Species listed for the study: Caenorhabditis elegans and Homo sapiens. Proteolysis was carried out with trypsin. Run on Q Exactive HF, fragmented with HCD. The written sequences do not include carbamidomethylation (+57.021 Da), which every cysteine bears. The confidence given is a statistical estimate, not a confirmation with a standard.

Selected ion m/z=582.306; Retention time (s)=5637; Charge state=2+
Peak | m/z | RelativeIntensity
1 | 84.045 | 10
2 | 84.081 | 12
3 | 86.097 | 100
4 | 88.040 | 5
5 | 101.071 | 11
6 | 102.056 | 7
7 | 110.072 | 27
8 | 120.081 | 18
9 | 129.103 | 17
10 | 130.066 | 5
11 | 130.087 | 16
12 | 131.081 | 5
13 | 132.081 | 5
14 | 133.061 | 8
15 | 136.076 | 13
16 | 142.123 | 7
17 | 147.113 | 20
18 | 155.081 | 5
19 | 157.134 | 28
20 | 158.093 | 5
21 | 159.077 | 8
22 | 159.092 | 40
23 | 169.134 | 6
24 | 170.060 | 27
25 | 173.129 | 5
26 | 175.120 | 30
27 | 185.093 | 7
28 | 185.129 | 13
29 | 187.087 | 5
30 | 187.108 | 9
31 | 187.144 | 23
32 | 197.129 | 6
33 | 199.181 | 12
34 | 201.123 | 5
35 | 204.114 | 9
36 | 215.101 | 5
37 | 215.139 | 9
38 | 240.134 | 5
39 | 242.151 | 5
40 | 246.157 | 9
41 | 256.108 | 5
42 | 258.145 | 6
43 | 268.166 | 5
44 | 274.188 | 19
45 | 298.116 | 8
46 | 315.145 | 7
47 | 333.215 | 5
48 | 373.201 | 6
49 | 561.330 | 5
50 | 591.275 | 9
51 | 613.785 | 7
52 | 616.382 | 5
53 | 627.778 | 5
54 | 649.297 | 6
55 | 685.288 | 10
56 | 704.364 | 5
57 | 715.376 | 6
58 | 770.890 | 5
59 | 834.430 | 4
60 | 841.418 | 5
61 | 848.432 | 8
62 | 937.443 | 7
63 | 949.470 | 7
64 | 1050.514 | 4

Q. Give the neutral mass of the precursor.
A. Computed: 1162.597 Da. Method: (m/z − 1.00728) × 2.

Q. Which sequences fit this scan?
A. LTDCLDLSVK (prob. 0.99)

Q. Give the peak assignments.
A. immonium K-NH3 = 84.081; immonium L/I = 86.097; immonium D = 88.040; y1-H2O = 129.103; y1-NH3 = 130.087; y1 = 147.113; a2 = 187.144; b2-H2O = 197.129; b2 = 215.139; y3 = 333.215; y5 = 561.330; y7 = 834.430; y8 = 949.470; y9 = 1050.514

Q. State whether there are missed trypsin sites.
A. It has none.